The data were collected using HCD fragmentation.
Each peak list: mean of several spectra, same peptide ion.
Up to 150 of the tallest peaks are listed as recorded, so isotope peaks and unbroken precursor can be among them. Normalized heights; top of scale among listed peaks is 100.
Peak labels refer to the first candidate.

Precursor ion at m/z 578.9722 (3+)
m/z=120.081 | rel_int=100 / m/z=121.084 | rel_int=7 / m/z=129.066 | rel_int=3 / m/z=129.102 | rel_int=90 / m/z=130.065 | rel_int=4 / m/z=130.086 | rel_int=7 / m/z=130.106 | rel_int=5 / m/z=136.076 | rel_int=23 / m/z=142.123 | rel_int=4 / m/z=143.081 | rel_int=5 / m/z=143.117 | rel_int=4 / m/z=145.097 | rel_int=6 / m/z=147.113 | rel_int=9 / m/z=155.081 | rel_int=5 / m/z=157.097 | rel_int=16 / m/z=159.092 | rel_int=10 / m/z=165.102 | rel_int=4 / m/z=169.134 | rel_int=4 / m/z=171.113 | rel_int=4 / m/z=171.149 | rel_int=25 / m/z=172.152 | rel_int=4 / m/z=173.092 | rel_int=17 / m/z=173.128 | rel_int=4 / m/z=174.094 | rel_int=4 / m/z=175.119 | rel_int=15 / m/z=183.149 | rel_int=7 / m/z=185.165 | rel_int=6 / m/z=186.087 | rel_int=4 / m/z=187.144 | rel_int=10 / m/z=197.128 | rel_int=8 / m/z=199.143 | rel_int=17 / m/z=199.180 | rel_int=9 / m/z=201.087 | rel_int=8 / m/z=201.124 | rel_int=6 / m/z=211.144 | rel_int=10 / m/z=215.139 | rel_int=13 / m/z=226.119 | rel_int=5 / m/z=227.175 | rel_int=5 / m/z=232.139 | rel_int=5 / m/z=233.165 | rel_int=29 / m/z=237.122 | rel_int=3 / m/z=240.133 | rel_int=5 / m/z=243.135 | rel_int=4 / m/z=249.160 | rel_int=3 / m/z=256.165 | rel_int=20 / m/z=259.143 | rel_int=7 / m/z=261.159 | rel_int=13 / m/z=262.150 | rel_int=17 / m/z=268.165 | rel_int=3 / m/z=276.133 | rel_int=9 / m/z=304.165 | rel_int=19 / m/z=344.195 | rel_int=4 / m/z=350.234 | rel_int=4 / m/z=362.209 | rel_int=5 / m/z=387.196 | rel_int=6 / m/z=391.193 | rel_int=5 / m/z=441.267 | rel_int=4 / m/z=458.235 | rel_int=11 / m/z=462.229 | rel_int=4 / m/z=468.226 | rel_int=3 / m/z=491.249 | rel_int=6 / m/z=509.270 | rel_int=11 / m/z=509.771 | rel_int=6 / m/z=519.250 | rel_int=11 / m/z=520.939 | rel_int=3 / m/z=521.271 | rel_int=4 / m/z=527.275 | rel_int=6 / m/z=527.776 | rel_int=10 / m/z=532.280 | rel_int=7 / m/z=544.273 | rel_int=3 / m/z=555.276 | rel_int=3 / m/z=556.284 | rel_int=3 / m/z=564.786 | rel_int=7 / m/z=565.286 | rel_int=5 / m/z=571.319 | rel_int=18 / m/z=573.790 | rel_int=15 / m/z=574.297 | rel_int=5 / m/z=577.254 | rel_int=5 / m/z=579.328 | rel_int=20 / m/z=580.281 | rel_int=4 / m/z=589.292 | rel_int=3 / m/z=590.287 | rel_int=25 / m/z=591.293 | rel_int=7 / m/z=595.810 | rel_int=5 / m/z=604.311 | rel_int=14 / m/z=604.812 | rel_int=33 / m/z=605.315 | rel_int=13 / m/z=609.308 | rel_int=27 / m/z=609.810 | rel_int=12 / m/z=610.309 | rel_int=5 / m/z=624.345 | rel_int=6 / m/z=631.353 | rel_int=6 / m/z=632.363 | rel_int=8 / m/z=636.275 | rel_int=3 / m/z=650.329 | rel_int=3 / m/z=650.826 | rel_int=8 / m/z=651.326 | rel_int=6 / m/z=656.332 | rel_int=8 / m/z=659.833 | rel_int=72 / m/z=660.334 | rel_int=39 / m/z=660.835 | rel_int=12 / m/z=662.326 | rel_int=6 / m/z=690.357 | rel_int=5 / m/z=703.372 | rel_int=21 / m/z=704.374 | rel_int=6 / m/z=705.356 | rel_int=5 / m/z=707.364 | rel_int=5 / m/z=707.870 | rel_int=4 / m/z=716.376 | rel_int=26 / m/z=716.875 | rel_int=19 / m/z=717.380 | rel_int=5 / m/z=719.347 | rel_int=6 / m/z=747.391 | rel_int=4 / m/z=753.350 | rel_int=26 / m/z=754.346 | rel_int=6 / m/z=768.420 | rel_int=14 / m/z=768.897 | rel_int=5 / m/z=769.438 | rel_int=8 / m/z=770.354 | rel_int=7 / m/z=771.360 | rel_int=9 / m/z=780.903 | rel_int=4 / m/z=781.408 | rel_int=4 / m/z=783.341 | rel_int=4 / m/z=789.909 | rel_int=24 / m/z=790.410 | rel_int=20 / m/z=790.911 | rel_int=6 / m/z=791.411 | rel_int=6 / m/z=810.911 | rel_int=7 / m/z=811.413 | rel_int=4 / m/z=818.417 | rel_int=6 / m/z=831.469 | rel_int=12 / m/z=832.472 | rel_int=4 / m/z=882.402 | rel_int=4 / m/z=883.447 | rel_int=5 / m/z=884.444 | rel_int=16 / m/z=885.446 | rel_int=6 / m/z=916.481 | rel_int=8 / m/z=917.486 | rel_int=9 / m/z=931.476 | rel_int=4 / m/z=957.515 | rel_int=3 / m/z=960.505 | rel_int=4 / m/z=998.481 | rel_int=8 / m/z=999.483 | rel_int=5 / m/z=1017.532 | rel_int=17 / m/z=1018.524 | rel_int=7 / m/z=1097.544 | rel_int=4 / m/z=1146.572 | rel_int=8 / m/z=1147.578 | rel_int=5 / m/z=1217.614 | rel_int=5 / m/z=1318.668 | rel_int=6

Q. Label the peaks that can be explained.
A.
| m/z | ion |
|---|---|
| 120.081 | immonium F |
| 129.102 | a2 |
| 659.833 | y12(2+) |
| 660.334 | y12(2+)+i |
| 233.165 | int(FL-CO) |
| 609.308 | y11(2+) |
| 716.376 | y13(2+) |
| 590.287 | y5 |
| 789.909 | y14(2+) |
| 703.372 | y6 |
| 790.410 | y14(2+)+i |
| 716.875 | y13(2+)+i |
| 304.165 | b3 |
| 571.319 | b6-H2O |
| 173.092 | int(TA) |
| 262.150 | y2 |
| 1017.532 | y9 |
| 157.097 | b2 |
| 573.790 | y10(2+) |
| 175.119 | y1 |
| 215.139 | int(LT) |
| 261.159 | int(FL) |
| 609.810 | y11(2+)+i |
| 660.835 | y12(2+)+2i |
| 831.469 | y7 |
| 519.250 | y4 |
| 509.270 | y9(2+) |
| 187.144 | int(LT-CO) |
| 1146.572 | y10 |
| 201.087 | int(AE) |
| 650.826 | y12-H2O(2+) |
| 197.128 | int(LT-H2O) |
| 121.084 | immonium F+i |
| 1018.524 | y9+i |
| 591.293 | y5+i |
| 791.411 | y14(2+)+3i |
| 704.374 | y6+i |
| 651.326 | y12-H2O(2+)+i |
| 509.771 | y9(2+)+i |
| 790.911 | y14(2+)+2i |
| 1318.668 | y12 |
| 145.097 | int(TA-CO) |
| 574.297 | y10(2+)+i |
| 707.364 | y13-H2O(2+) |
| 717.380 | y13(2+)+2i |
| 155.081 | int(TA-H2O) |
| 1217.614 | y11 |
| 130.106 | a2+i |
| 391.193 | y3 |
| 1147.578 | y10+i |
| 362.209 | int(FLT) |
| 610.309 | y11(2+)+2i |
| 780.903 | b15(2+) |
| 960.505 | y8 |
| 781.408 | b15(2+)+i |
| 174.094 | int(TA)+i |
| 832.472 | y7+i |
| 344.195 | int(FLT-H2O) |
| 707.870 | y13-H2O(2+)+i |

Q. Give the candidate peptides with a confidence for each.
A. GVFLTAEGEKLAQESR
P(correct): 99%

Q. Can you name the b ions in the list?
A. b2, b3 and b15.

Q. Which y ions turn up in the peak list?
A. y1, y2, y3, y4, y5, y6, y7, y8, y9, y10, y11, y12, y13 and y14.

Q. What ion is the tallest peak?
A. m/z: 120.081 | Ion: immonium F | Description: the immonium ion of phenylalanine